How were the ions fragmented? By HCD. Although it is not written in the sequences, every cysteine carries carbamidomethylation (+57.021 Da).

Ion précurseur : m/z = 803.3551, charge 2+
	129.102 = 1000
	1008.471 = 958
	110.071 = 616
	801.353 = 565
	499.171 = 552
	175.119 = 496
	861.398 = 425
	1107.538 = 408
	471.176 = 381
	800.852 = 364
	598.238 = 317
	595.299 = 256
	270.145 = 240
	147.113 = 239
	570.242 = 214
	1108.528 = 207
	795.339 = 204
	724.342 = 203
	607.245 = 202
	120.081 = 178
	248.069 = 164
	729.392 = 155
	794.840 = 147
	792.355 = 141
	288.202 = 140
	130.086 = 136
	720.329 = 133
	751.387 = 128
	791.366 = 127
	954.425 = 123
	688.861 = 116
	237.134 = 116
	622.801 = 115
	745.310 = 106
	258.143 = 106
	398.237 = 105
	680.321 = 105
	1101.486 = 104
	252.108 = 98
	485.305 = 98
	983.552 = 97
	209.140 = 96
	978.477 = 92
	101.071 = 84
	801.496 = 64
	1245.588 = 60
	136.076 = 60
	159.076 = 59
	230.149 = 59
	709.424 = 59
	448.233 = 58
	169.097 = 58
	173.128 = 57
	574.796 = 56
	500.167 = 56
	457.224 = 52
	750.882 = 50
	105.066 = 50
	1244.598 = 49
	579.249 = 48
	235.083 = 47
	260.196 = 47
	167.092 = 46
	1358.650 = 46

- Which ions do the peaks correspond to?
  imm H at 110.071 | imm F at 120.081 | y(1) at 175.119 | int HV-CO at 209.140 | int HV at 237.134 | b(2) at 248.069 | int NH at 252.108 | y(2) at 288.202 | y(3) at 448.233 | a(4) at 471.176 | b(4) at 499.171 | a(5) at 570.242 | y(4) at 595.299 | b(5) at 598.238 | y(9)(2+) at 622.801 | y(5) at 724.342 | b(6) at 745.310 | precursor-NH3(2+) at 794.840 | precursor-NH3(2+) iso1 at 795.339 | y(6) at 861.398 | y(7) at 1008.471 | y(8) at 1107.538 | y(9) at 1244.598 | y(10) at 1358.650

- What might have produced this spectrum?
  - SCNHVFHEFCIR (confidence 0.99)